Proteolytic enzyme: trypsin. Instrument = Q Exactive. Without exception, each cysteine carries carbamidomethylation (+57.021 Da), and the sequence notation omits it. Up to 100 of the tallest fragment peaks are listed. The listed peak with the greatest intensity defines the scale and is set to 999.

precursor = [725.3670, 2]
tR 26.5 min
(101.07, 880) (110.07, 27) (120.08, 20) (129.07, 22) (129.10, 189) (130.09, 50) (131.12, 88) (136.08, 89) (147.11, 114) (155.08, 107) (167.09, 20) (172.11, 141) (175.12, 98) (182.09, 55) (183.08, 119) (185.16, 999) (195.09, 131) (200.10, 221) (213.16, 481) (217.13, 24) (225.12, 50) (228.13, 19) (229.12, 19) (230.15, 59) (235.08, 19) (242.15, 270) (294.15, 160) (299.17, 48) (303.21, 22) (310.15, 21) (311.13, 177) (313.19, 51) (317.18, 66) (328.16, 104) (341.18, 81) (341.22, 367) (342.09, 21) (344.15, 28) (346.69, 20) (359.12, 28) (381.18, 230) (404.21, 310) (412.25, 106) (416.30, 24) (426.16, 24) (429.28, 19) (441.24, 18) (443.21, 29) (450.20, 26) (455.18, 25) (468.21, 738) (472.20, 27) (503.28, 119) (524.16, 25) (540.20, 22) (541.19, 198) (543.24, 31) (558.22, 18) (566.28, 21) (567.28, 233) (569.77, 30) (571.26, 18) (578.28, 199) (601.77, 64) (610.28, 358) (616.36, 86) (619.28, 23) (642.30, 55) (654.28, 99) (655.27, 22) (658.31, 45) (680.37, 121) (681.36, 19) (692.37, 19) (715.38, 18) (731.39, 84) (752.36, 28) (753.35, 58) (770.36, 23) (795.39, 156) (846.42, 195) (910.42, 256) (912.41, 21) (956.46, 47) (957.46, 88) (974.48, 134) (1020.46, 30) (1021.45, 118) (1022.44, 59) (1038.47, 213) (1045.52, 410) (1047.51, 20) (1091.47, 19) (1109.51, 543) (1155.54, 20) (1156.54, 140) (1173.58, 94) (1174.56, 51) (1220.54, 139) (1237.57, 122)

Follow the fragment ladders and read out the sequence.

The neutral mass calculated from the precursor m/z 725.3670 and charge 2+ is 1448.719 Da.

From the C-terminus, the y series, with water plus one proton (19.018) as its origin:
y1 147.11: +128.09 = K
y2 294.15: +147.04 = M(+15.99)
y3 381.18: +87.03 = S
y4 468.21: +87.03 = S
y5 567.28: +99.07 = V
y6 680.37: +113.09 = L/I
y7 795.39: +115.02 = D
y8 910.42: +115.03 = D
y9 1038.47: +128.05 = Q
y10 1109.51: +71.04 = A
y11 1237.57: +128.06 = Q
From the last y ion up to MH+: 212.16 = a gap that may be L/I + V (this step gives no order)

From the N-terminus, the b series, with one proton (1.007) as its origin:
b2 213.16: +212.15 = a gap that may be L/I + V (this step gives no order)
b3 341.22: +128.06 = Q
b4 412.25: +71.03 = A
b(n) 770.36: +358.11 = an unassigned stretch

From these steps alone: <gap 212.15>QAQDDLVSSM(ox)K. Mass does not tell L from I, so L stands for either.

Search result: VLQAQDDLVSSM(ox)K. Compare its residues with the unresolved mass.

Gap 212.15 -> VL (212.152)
The peptide's calculated mass is 1448.718 Da.

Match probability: 0.99
Fragment ions: 185.16 -> a2, 101.07 -> Q immonium, 468.21 -> y4, 1109.51 -> y10, 213.16 -> b2, 1045.52 -> y10-CH4SO, 341.22 -> b3, 610.28 -> y11-H2O 2+, 404.21 -> y4-CH4SO, 242.15 -> int. LQ, 910.42 -> y8, 567.28 -> y5, 381.18 -> y3, 200.10 -> int. QA, 1038.47 -> y9, 846.42 -> y8-CH4SO, 129.10 -> y1-H2O, 294.15 -> y2, 795.39 -> y7, 172.11 -> int. QA-CO, 1220.54 -> y11-NH3, 974.48 -> y9-CH4SO, 1237.57 -> y11, 680.37 -> y6, 503.28 -> y5-CH4SO, 1021.45 -> y9-NH3, 147.11 -> y1, 412.25 -> b4, 328.16 -> int. QAQ, 731.39 -> y7-CH4SO, 317.18 -> y3-CH4SO, 230.15 -> y2-CH4SO, 313.19 -> int. LQA, 130.09 -> y1-NH3, 1020.46 -> y9-H2O, 359.12 -> int. QDD, 344.15 -> int. DDL, 752.36 -> b7-H2O, 472.20 -> int. QDDL, 450.20 -> y4-H2O, 770.36 -> b7, 619.28 -> y11 2+, 229.12 -> int. DL, 235.08 -> int. SM(ox), 441.24 -> int. LQAQ